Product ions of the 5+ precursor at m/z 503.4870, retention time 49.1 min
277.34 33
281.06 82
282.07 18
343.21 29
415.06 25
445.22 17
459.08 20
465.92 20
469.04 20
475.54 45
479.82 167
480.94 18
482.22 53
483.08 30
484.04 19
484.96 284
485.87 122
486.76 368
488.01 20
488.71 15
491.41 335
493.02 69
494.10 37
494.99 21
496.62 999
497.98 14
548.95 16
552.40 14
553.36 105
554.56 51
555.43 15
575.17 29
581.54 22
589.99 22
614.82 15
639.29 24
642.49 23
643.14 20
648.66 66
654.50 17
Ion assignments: 553.36 [y5], 343.21 [y3]
Top hit: AQKLLHYLGHVMVNGPTTPIPVK
Confidence: probable
Molecular formula: C116H189N31O29S; Calculated monoisotopic mass: 2512.3988 Da; Share of listed intensity explained: 4%; Backbone bonds with an ion: 2 of 22; Order not fixed by the main ion series: A1-T18, P19-I20, P21-K23

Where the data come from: Organisms in this study: Homo sapiens and Mus musculus. Sample conditions: treatment: ITGAV immunoprecipitation; extract: anti-ITGAV pull-down with streptavidin magnetic beads. Protein digestion was performed with trypsin. Instrument: Orbitrap Fusion Lumos (fragmentation by CID). MS2 resolution: low (0.5 m/z tolerance).